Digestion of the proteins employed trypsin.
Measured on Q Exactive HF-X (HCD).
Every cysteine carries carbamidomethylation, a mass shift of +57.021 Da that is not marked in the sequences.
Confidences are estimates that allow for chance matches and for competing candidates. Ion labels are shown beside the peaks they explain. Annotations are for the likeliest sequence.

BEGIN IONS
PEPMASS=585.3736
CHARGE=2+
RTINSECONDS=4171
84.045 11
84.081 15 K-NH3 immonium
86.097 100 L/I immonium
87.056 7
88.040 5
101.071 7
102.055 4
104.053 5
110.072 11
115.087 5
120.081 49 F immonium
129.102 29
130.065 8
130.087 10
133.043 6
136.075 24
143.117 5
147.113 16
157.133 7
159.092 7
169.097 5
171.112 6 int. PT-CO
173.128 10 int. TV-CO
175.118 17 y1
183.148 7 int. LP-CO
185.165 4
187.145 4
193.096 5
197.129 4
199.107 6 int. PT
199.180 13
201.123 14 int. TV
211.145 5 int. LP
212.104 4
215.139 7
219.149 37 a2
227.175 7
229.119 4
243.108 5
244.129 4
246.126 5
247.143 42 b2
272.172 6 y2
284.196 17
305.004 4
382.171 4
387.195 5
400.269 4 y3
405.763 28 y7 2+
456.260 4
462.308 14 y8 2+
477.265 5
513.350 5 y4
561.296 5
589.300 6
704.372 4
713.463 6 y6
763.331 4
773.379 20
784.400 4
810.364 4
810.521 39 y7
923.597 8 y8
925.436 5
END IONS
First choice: FVLPTVLKPR (0.99)
PTMs: none
Calculated monoisotopic mass: 1168.7332 Da
Mass error: -0.5 ppm
Matched intensity: 56%
Bond coverage: 7 of 9
Residues the ladder does not order: F1-V2, T5-V6